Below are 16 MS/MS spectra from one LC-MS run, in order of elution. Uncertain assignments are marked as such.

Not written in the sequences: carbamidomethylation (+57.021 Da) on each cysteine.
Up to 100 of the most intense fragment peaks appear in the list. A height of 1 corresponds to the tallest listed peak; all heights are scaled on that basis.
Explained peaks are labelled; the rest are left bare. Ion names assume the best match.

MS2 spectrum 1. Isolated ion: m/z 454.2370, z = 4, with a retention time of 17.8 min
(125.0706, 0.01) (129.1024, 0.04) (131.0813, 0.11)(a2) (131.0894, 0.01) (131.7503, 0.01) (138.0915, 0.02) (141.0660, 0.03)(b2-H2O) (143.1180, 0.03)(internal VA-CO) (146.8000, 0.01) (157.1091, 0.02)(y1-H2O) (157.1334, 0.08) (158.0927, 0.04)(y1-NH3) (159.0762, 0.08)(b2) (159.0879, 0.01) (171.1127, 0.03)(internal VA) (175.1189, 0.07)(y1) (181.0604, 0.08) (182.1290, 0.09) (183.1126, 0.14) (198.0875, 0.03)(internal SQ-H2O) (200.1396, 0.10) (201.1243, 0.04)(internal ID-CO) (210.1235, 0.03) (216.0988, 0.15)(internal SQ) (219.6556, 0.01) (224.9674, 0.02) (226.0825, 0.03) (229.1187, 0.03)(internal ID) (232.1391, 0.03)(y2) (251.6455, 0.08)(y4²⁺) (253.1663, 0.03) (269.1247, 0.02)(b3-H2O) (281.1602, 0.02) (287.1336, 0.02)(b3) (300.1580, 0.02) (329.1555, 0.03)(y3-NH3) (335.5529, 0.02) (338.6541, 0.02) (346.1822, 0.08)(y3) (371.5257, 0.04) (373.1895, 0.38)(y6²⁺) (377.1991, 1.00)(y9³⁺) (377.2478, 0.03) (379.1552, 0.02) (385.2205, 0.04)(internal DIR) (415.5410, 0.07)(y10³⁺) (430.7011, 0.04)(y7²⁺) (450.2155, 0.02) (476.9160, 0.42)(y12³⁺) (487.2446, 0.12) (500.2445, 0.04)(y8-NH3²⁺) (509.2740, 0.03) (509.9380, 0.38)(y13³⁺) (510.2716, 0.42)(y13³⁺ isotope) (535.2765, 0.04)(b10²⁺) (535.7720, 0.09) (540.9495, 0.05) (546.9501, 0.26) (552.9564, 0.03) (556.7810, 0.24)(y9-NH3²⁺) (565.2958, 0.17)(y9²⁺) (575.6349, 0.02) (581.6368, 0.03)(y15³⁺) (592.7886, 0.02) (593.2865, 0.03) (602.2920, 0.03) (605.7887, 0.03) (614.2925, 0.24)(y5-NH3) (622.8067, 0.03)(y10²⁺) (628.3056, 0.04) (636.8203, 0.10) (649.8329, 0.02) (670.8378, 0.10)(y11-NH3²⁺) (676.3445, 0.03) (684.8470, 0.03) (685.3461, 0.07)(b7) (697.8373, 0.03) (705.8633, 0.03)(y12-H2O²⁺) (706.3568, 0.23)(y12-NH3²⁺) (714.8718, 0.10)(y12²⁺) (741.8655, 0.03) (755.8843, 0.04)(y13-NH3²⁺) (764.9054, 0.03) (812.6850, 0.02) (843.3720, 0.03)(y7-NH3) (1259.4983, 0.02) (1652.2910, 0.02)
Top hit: ASQVAIDIRDNERNGR
Estimated probability: 99%

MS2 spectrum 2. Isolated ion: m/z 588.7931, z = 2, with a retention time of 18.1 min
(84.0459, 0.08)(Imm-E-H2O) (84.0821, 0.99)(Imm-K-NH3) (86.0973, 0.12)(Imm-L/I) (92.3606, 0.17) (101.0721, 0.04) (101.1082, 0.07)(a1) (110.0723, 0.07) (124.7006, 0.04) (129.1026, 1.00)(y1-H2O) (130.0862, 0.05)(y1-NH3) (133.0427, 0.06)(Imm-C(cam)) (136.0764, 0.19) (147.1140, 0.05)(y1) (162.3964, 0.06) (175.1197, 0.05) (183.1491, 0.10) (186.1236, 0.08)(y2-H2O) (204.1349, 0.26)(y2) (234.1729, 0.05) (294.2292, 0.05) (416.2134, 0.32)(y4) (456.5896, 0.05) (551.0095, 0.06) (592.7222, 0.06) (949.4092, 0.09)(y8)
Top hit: KVEMLCPDGK
Estimated probability: 90%

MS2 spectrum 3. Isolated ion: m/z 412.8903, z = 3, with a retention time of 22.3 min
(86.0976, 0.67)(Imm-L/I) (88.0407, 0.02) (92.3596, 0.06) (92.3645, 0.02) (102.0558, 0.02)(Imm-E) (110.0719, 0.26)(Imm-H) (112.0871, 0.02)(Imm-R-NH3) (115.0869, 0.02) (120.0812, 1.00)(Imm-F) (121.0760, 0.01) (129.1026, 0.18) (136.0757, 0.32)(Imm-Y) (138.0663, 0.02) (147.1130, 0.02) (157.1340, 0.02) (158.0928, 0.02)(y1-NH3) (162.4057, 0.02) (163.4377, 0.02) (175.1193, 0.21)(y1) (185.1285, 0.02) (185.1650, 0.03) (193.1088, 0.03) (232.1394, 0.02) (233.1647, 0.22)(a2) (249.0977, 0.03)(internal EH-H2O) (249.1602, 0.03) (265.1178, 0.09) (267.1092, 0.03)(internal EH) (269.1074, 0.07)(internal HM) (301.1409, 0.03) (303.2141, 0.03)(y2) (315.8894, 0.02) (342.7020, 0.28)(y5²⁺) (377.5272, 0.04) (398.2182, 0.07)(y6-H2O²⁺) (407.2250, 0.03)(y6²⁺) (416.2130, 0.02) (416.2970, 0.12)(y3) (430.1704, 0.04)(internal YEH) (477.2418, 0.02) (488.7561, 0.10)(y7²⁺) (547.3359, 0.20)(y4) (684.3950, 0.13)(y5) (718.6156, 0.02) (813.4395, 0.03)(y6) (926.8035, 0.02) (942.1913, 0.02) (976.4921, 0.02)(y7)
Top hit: FIYEHMIKR
Estimated probability: 99%

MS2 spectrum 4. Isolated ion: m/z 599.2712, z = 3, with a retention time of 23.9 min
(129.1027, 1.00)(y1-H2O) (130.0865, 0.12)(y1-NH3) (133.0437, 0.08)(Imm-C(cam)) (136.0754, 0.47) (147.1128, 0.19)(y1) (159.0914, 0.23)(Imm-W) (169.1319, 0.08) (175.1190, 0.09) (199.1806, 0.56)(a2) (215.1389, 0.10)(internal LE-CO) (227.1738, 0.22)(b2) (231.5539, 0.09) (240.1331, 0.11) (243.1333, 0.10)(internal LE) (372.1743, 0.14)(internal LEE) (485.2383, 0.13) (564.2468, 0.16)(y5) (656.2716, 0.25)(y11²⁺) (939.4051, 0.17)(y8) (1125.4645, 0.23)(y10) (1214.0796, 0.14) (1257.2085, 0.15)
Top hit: ILEEWGESCKGCAEK
Estimated probability: 90%

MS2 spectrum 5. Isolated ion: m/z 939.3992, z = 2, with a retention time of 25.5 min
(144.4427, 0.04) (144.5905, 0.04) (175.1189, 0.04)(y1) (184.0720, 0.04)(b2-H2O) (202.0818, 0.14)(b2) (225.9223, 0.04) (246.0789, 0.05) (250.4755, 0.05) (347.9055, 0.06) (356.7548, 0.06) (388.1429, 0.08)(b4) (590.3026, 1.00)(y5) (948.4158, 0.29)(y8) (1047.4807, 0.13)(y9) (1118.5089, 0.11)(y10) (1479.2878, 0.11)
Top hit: SNADQDEAVDQDPNFGR
Estimated probability: 90%

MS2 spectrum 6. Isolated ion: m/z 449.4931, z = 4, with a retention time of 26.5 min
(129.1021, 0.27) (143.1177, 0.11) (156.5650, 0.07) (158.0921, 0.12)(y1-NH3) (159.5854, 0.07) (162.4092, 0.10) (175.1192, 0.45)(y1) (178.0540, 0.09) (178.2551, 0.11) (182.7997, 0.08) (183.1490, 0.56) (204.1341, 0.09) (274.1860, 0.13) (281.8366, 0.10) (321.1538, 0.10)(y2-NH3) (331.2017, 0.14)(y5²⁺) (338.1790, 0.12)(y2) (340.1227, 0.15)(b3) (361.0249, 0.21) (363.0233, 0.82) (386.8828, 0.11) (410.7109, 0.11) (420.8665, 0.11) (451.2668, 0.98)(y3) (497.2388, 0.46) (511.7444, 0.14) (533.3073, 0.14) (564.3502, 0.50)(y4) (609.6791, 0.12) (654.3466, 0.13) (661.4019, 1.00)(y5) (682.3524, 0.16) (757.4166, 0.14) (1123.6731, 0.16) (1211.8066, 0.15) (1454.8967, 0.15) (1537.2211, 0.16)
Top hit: SDHKLSTDHIPILYR
Estimated probability: 90%

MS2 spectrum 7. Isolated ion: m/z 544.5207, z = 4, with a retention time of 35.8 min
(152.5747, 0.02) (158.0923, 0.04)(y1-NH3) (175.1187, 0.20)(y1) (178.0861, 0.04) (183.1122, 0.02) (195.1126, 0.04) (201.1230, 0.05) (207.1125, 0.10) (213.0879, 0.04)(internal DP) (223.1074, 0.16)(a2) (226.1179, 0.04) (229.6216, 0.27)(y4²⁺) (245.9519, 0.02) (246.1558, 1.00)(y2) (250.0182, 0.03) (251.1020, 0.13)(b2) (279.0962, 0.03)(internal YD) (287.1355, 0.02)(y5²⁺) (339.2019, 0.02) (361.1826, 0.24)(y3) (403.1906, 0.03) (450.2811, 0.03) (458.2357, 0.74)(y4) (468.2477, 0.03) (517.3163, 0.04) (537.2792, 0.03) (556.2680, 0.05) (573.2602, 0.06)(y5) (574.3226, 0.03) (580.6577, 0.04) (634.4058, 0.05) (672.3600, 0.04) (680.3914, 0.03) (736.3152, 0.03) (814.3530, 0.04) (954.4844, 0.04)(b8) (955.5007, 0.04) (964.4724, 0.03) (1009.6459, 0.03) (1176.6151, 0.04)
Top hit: YSFDKTLVKEVEYDPDAR
Estimated probability: 90%

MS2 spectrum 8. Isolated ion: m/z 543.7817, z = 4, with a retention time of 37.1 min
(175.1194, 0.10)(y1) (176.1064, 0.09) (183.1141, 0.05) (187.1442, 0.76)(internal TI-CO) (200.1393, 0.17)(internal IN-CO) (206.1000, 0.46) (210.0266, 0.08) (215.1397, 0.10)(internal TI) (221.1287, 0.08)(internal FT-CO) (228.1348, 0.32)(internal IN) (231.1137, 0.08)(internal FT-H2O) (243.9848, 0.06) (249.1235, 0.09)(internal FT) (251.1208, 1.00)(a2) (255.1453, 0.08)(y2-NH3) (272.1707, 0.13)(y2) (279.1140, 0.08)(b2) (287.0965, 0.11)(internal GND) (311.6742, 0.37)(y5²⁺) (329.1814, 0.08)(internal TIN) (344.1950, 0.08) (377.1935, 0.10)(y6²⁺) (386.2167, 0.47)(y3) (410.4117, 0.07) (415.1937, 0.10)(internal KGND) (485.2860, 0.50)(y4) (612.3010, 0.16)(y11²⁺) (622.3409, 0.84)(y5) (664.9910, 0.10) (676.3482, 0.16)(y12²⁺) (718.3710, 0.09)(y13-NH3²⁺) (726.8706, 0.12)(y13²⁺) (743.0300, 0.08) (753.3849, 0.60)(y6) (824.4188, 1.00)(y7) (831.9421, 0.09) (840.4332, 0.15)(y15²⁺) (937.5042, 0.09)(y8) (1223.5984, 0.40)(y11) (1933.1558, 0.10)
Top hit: MFTINLTKGNDIAMHVNPR
Estimated probability: 99%

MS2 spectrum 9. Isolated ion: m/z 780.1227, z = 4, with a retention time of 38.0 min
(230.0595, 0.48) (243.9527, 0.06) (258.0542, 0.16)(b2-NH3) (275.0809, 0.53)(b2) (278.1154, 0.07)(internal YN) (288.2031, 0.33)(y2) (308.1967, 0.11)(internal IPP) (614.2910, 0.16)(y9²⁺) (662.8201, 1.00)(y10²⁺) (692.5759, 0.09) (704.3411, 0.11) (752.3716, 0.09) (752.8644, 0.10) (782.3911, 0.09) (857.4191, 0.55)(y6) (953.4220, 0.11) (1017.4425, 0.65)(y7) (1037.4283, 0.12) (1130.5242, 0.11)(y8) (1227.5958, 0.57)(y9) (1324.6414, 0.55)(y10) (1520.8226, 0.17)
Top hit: CNPSVGLICHNKDQGIPPICYNYEIR
Estimated probability: 90%

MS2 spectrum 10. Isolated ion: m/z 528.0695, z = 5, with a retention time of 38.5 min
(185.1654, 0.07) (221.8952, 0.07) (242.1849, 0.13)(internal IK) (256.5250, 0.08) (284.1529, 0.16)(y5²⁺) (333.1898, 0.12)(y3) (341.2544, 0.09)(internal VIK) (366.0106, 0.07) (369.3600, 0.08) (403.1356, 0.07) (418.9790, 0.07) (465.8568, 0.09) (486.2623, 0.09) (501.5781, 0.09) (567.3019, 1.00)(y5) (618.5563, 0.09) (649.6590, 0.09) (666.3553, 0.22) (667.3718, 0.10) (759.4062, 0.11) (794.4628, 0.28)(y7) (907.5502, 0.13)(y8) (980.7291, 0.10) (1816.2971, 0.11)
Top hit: QSMPFKCMQLTDYVIKVPHSAR
Estimated probability: 60%
Not ruled out: another sequence or form 40%

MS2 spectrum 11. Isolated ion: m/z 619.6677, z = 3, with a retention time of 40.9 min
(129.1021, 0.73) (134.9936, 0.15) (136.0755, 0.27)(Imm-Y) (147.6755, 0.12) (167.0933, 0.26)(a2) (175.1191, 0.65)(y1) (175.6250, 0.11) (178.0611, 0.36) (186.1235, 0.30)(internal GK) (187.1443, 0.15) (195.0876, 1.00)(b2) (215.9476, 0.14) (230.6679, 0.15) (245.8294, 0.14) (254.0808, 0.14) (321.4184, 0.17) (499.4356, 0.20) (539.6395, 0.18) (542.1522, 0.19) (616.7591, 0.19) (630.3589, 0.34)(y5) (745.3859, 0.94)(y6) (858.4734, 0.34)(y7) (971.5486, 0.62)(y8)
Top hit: GHYTIGKEIIDQVLDR
Estimated probability: 90%

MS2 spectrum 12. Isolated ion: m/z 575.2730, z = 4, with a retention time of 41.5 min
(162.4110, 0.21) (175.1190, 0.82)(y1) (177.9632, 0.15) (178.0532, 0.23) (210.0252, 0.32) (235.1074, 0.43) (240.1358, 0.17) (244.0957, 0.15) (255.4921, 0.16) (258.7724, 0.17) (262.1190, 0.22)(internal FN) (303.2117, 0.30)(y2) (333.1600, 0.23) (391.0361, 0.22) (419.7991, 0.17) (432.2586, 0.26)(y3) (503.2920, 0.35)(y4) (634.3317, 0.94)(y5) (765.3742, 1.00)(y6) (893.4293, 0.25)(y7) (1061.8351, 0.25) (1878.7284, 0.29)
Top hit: YGFTKFNAVDFDQMMAEKR
Estimated probability: 90%

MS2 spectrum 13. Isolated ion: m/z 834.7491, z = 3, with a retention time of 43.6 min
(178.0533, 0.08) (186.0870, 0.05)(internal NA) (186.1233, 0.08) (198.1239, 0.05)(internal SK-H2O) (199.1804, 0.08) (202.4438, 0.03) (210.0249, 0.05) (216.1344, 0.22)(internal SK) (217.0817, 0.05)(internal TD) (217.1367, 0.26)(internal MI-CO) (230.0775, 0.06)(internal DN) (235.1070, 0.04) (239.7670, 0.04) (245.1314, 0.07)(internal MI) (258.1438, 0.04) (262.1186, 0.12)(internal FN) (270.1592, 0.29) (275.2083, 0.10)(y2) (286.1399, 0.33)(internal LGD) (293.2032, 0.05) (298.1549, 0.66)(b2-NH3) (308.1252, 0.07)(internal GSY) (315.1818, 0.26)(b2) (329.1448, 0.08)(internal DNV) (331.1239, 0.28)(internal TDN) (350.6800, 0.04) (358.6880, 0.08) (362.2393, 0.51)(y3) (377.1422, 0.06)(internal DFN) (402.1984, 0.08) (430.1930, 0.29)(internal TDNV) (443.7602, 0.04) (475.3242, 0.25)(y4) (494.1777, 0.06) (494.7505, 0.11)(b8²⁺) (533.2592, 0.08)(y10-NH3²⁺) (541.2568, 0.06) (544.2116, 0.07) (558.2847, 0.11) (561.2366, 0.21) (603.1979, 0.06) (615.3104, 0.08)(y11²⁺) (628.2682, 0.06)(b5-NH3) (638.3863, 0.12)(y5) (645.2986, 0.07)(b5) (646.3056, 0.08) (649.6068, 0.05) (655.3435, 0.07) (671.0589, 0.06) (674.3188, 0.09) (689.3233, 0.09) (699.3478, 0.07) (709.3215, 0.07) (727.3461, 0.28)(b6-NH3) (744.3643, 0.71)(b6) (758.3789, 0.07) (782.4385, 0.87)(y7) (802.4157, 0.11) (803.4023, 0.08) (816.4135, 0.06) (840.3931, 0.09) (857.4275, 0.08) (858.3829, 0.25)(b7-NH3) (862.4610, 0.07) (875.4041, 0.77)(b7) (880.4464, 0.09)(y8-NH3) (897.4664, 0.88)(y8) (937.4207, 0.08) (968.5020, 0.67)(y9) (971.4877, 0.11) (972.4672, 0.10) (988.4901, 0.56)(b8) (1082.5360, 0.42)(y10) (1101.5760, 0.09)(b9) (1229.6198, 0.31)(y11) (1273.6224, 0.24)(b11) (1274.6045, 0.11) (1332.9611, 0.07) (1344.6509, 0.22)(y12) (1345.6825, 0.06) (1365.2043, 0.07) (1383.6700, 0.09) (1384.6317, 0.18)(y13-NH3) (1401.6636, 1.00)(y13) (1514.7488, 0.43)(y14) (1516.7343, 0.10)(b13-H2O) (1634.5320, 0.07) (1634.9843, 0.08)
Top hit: WKTDNVMILGDFNADGSYLSKK
Estimated probability: 99%

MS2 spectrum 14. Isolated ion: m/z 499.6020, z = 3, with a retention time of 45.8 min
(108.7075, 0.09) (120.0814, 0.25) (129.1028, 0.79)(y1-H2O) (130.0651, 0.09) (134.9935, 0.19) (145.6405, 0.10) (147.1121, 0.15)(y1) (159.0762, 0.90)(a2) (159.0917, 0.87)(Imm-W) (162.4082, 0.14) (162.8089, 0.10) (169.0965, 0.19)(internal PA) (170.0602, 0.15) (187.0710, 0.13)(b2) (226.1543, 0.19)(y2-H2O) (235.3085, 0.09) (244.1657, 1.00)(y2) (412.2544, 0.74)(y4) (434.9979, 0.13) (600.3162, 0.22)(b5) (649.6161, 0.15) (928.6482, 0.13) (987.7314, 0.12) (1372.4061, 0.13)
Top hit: DAWKVWADIPAPK
Estimated probability: 90%

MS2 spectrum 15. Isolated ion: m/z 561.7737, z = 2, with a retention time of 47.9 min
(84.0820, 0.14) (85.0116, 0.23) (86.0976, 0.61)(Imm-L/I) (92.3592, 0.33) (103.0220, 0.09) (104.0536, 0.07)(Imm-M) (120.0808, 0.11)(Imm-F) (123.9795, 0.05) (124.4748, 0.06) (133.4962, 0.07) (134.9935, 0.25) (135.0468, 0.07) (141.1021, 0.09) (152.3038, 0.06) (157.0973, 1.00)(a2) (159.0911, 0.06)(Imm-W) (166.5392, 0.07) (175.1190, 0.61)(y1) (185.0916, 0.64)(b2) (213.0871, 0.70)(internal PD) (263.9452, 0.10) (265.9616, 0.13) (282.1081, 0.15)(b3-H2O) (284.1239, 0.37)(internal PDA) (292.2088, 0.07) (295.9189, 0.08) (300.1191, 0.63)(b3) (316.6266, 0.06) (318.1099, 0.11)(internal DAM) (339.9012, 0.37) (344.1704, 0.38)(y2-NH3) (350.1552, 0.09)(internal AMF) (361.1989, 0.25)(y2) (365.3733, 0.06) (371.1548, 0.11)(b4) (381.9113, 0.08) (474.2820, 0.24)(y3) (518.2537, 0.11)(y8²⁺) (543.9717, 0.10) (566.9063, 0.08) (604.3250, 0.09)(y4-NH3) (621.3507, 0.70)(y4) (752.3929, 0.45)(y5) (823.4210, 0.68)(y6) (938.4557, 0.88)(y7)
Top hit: SPDAMFLWR
Estimated probability: 99%

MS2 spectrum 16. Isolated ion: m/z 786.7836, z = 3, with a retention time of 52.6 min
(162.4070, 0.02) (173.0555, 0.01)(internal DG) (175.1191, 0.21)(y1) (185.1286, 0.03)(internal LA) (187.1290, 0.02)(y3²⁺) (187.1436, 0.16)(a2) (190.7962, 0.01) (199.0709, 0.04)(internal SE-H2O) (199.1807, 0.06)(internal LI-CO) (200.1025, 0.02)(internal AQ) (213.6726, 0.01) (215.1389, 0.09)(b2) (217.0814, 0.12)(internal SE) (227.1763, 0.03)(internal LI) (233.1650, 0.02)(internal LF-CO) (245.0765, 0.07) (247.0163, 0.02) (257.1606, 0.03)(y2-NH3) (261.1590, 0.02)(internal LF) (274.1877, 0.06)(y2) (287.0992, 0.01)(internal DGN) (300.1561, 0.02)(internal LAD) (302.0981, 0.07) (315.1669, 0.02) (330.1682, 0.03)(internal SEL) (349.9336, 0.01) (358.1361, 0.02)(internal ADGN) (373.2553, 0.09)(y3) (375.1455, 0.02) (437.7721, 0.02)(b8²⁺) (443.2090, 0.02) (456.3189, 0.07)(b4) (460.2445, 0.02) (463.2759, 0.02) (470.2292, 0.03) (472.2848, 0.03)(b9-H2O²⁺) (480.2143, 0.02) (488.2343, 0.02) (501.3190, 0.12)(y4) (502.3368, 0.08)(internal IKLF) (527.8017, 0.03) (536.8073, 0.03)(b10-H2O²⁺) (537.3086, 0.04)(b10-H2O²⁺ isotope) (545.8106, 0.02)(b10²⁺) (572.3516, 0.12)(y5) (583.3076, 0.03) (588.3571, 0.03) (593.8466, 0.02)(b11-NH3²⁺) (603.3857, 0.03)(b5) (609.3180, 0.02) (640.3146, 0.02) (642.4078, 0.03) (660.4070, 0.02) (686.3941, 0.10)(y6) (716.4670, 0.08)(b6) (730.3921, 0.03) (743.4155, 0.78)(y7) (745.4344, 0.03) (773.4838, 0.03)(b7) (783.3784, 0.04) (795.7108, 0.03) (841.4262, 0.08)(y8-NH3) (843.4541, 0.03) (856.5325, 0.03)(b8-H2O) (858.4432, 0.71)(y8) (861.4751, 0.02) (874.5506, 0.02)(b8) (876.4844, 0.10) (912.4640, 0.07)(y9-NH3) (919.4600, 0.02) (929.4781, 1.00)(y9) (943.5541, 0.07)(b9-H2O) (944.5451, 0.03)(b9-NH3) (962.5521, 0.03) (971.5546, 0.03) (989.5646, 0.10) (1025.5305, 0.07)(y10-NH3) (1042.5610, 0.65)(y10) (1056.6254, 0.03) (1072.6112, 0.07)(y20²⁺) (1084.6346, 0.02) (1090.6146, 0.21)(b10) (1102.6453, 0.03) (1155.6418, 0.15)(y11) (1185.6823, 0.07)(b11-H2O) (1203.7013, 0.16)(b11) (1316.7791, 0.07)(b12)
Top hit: TIKLFLGTSELILADGNAQVVR
Estimated probability: 99%

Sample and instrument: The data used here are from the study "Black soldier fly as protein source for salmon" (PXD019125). The origin of the sample is Salmo salar. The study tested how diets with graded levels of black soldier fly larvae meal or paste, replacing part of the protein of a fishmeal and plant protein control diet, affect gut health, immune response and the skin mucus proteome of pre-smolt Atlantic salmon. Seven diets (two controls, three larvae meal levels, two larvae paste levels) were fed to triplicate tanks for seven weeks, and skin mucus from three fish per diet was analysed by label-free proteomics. The sample: material: skin mucus; time: 7 weeks of feeding. The proteins had been digested by trypsin. For these measurements the instrument was Q Exactive and fragmentation was done by HCD.